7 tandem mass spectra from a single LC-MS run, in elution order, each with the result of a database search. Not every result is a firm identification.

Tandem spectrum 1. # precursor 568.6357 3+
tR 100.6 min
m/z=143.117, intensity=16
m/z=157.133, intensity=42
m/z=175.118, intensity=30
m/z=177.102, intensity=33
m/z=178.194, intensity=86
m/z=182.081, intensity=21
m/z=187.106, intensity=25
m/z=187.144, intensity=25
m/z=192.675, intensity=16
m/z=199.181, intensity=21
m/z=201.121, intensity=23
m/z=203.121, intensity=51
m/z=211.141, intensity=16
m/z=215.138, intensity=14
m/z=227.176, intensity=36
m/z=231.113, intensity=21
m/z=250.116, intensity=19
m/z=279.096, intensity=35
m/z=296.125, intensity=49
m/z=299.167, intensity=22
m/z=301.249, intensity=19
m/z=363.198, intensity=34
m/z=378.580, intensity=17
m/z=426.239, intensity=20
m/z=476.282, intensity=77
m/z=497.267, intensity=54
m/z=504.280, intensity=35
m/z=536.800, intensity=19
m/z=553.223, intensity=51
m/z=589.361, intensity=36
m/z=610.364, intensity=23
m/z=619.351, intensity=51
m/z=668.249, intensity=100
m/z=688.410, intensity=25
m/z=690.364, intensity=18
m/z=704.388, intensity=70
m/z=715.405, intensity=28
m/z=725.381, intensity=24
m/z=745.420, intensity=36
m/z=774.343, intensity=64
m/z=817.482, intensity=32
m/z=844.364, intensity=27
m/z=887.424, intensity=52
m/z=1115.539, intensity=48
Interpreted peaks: 175.118 is y1 +R | 363.198 is y3 +TS | 476.282 is y4 +I | 589.361 is y5 +I | 704.388 is y6 +D | 817.482 is y7 +L | 774.343 is b8 | 887.424 is b9 +I | 1115.539 is b11 +LD | 177.102 is a2
Top candidate: GFGSD(-h2o)KEAILDIITSR, 25% / GFGS(-h2o)DKEAILDIITSR, 5%
Localization is not certain.

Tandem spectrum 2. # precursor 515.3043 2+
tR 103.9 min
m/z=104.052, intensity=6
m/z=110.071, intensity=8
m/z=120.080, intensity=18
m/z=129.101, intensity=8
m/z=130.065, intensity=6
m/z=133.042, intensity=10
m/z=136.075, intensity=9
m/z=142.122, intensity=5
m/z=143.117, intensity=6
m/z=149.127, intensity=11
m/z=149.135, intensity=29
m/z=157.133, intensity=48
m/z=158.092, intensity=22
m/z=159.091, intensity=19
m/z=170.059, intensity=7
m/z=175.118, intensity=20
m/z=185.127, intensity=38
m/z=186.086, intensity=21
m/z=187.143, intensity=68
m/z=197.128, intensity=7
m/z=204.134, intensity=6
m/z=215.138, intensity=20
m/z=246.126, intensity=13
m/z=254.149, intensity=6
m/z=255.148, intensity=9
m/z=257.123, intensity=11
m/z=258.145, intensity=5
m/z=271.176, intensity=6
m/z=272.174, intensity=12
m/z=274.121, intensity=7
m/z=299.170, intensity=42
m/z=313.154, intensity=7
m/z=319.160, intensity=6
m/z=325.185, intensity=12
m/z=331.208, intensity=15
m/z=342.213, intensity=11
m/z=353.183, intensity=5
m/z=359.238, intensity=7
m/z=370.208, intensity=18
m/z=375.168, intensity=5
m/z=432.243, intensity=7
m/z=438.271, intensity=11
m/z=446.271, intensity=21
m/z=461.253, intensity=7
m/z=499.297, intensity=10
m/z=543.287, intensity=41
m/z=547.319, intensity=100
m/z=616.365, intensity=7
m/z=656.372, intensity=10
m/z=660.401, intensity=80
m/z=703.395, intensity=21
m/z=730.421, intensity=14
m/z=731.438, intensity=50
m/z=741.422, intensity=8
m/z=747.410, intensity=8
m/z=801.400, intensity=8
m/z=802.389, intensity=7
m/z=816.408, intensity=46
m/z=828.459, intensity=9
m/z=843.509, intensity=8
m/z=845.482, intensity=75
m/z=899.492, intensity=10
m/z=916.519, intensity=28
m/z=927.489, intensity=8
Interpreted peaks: 175.118 is y1 +R | 359.238 is y3 +AL | 446.271 is y4 +S | 547.319 is y5 +T | 660.401 is y6 +L | 731.438 is y7 +A | 845.482 is y8 +N | 916.519 is y9 +A | 185.127 is b2 +LA | 299.170 is b3 +N | 370.208 is b4 +A | 158.092 is y1-NH3 | 342.213 is y3-NH3 | 828.459 is y8-NH3 | 899.492 is y9-NH3 | 353.183 is b4-NH3 | 157.133 is a2 | 271.176 is a3 | 186.086 is int(AN) | 187.143 is int(LT-CO) | 197.128 is int(LT-H2O) | 215.138 is int(LT) | 257.123 is int(ANA)
Top candidate: LANALTSALR, 99%
Calculated mass: 1028.5978 Da
Matched intensity: 60%

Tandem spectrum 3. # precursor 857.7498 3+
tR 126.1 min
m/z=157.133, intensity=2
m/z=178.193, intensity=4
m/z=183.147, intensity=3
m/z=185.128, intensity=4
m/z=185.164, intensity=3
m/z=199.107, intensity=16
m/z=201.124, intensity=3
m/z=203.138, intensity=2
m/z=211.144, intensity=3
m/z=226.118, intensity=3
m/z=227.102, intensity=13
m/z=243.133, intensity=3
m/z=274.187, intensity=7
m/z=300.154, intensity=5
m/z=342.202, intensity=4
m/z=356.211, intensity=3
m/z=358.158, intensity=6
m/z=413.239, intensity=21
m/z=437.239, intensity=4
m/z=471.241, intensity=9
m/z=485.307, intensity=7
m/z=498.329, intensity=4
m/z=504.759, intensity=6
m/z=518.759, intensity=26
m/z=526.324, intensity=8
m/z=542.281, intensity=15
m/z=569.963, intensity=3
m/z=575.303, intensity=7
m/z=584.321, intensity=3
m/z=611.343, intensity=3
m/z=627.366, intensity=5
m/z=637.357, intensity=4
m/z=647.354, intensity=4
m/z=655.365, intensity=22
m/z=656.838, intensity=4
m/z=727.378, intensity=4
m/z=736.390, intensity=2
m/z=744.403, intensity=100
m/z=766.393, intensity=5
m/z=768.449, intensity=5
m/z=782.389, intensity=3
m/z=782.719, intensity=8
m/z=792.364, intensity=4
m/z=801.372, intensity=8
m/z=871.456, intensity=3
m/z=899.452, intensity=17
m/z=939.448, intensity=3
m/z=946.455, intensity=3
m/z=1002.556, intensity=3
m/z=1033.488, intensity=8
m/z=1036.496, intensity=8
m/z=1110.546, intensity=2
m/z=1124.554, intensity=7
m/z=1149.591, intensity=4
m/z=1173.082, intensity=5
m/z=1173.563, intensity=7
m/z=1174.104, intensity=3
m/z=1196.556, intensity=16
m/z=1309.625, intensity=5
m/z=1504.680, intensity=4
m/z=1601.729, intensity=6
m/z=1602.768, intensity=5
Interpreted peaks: 274.187 is y2 +VR | 647.354 is y5 +PFE | 744.403 is y6 +P | 946.455 is y8 +SD | 1033.488 is y9 +S | 1196.556 is y10 +Y | 1309.625 is y11 +I | 1124.554 is y19++ | 1173.082 is y20++ +P | 782.389 is y20+++ | 227.102 is b2 +PE | 792.364 is b7 | 727.378 is y6-NH3 | 199.107 is a2 | 300.154 is int(ELG) | 437.239 is int(EPPL) | 782.719 is y20+++ 13C
Top candidate: PEPPLEELGYHIYSSDPPFEVR, 90%
Calculated mass: 2570.2329 Da
Matched intensity: 43%

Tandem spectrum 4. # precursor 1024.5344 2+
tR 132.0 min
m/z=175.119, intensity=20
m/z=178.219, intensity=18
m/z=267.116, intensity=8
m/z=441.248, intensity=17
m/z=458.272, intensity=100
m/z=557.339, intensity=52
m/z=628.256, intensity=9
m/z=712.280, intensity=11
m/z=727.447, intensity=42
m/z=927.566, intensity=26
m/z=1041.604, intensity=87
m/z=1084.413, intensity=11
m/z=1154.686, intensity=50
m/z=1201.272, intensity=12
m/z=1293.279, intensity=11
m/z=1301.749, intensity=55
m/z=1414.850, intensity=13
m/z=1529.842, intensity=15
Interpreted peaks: 175.119 is y1 +R | 458.272 is y4 +PSV | 557.339 is y5 +V | 727.447 is y7 +GI | 927.566 is y9 +SI | 1041.604 is y10 +N | 1154.686 is y11 +I | 1301.749 is y12 +F | 1414.850 is y13 +L | 1529.842 is y14 +D | 441.248 is y4-NH3
Top candidate: TTDNSDLFINSIGIVPSVR, 99%
Calculated mass: 2047.0586 Da
Matched intensity: 86%

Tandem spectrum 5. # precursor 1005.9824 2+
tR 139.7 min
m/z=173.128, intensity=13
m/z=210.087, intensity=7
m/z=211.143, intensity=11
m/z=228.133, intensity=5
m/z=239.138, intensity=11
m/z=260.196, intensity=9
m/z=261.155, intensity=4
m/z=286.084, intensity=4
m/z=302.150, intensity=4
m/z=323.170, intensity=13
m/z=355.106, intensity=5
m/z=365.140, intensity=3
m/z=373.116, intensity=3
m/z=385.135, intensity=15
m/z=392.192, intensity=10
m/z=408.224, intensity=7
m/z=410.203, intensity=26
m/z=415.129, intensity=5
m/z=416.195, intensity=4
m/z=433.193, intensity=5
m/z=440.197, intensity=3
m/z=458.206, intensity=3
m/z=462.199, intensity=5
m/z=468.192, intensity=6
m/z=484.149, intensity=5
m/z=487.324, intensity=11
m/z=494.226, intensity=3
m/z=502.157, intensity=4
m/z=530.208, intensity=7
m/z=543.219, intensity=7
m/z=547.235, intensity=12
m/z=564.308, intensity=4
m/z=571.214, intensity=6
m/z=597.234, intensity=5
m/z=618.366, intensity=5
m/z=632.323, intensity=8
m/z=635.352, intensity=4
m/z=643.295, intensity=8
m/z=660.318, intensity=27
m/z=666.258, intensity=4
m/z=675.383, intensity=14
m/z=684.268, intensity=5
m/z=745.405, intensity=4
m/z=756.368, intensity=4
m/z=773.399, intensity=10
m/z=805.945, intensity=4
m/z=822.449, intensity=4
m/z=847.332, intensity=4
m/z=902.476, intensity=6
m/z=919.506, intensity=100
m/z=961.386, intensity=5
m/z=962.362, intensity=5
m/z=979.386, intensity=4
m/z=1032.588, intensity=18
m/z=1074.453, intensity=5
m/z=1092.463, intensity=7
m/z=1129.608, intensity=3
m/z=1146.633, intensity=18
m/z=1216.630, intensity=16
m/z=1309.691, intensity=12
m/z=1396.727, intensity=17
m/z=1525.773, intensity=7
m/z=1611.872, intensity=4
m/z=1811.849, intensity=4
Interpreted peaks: 260.196 is y2 +IK | 487.324 is y4 +NI | 618.366 is y5 +M | 675.383 is y6 +G | 822.449 is y7 +F | 919.506 is y8 +P | 1032.588 is y9 +L | 1146.633 is y10 +N | 1309.691 is y11 +Y | 1396.727 is y12 +S | 1525.773 is y13 +E | 979.386 is b9 | 1092.463 is b10 +L | 902.476 is y8-NH3 | 1129.608 is y10-NH3 | 468.192 is b5-H2O | 597.234 is b6-H2O | 684.268 is b7-H2O | 847.332 is b8-H2O | 962.362 is b9-NH3 | 1074.453 is b10-H2O | 173.128 is a2 | 211.143 is int(LP) | 228.133 is int(NL) | 286.084 is int(D(-h2o)GM) | 302.150 is int(PFG) | 415.129 is int(D(-h2o)GME) | 416.195 is int(GMNI) | 433.193 is int(PFGM) | 547.235 is int(PFGMN) | 660.318 is int(PFGMNI)
Top candidate: SLD(-h2o)GMESYNLPFGMNIIK, 60% / S(-h2o)LDGMESYNLPFGMNIIK, 25%
Localization is not certain.

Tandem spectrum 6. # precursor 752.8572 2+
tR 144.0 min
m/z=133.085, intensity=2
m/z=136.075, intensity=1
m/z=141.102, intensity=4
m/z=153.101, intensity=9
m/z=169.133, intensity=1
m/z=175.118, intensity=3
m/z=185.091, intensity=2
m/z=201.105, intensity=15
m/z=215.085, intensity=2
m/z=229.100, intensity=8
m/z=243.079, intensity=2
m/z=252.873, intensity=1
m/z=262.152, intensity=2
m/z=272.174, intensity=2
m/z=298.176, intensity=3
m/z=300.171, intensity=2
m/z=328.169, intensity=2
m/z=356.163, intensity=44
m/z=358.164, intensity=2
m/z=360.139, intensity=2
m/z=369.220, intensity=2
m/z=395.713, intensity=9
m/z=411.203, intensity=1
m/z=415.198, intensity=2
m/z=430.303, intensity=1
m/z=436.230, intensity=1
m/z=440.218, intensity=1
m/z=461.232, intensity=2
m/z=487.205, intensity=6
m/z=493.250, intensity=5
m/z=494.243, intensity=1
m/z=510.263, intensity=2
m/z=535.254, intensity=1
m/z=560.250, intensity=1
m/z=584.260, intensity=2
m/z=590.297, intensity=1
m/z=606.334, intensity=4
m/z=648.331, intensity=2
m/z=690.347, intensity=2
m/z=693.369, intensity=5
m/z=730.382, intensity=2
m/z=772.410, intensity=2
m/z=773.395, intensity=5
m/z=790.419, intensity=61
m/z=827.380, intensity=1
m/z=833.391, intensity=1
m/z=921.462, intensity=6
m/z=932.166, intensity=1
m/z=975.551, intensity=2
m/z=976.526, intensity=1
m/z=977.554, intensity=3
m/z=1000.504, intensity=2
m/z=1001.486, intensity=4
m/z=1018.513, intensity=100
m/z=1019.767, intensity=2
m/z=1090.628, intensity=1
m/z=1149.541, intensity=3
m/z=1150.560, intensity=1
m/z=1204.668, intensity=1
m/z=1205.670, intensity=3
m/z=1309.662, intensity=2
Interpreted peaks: 175.118 is y1 +R | 436.230 is y3 +FN | 493.250 is y4 +G | 606.334 is y5 +L | 693.369 is y6 +S | 790.419 is y7 +P | 395.713 is y7++ | 921.462 is y8 +M | 461.232 is y8++ | 1018.513 is y9 +P | 243.079 is b2 +C(pyrocam)V | 356.163 is b3 +L | 487.205 is b4 +M | 584.260 is b5 +P | 772.410 is y7-H2O | 773.395 is y7-NH3 | 1000.504 is y9-H2O | 1001.486 is y9-NH3 | 215.085 is a2 | 328.169 is a3 | 185.091 is int(PS) | 201.105 is int(MP-CO) | 229.100 is int(MP) | 298.176 is int(PSL) | 360.139 is int(MPM)
Top candidate: C(pyrocam)VLMPMPSLGFNR, 75%

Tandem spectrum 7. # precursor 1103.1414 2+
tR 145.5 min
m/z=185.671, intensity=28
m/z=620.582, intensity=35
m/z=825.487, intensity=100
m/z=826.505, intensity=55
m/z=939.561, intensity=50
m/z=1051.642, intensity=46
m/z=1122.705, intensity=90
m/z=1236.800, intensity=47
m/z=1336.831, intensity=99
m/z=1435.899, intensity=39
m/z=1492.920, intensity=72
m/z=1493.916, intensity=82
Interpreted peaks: 825.487 is y7 | 1051.642 is y9 +LL | 1122.705 is y10 +A | 1336.831 is y12 +TL | 1435.899 is y13 +V | 1492.920 is y14 +G | 1493.916 is y14 13C
Top candidate: VNTMGPIGVTLALLPLLQQAR, 90%
Calculated mass: 2204.2715 Da
Matched intensity: 71%

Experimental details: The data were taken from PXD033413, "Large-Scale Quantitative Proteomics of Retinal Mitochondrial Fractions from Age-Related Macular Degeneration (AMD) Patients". Sample source (organism): Homo sapiens. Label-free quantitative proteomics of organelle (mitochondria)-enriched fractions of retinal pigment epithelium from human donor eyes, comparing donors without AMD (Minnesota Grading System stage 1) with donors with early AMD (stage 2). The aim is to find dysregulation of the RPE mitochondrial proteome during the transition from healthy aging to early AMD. Conditions of this sample: material: retinal pigment epithelium, organelle-enriched fraction; clinical group: early AMD (Minnesota Grading System stage 2). For digestion, trypsin was used. For these measurements the instrument was Orbitrap Fusion Lumos.